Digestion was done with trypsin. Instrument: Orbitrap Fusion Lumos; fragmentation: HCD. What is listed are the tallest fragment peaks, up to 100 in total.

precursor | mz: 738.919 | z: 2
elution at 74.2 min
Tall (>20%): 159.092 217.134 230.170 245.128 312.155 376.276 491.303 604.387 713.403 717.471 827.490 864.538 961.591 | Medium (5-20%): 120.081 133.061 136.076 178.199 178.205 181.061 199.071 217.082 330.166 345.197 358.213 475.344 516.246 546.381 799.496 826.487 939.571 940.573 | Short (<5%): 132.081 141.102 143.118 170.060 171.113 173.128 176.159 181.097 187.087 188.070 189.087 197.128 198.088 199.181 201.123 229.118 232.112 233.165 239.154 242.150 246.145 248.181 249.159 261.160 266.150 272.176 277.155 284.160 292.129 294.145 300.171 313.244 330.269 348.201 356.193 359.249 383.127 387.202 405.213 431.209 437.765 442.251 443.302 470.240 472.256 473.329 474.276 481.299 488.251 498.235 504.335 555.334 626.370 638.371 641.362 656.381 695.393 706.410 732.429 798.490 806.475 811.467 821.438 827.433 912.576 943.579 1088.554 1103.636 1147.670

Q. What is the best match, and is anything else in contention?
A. ESLWPFLIDK[+229.1629], probability 99%

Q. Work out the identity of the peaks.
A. 376.276 [y1], 491.303 [y2], 604.387 [y3], 717.471 [y4], 864.538 [y5], 961.591 [y6], 481.299 [y6++], 1147.670 [y7], 217.082 [b2], 330.166 [b3], 516.246 [b4], 359.249 [y1-NH3], 474.276 [y2-NH3], 943.579 [y6-H2O], 199.071 [b2-H2O], 312.155 [b3-H2O], 498.235 [b4-H2O], 189.087 [a2], 488.251 [a4], 173.128 [int. SL-CO], 201.123 [int. SL], 217.134 [int. PF-CO], 229.118 [int. ID], 233.165 [int. FL-CO], 245.128 [int. PF], 261.160 [int. FL], 272.176 [int. LW-CO], 300.171 [int. LW], 358.213 [int. PFL], 387.202 [int. SLW], 431.209 [int. WPF], 120.081 [immonium F], 159.092 [immonium W], 230.170 [whole tag]

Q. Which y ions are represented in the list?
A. y1, y2, y3, y4, y5, y6 and y7.

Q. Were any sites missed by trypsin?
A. None were missed.

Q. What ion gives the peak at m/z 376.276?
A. The peak at m/z 376.276 belongs to y1, i.e. the last residue (K), charge 1+.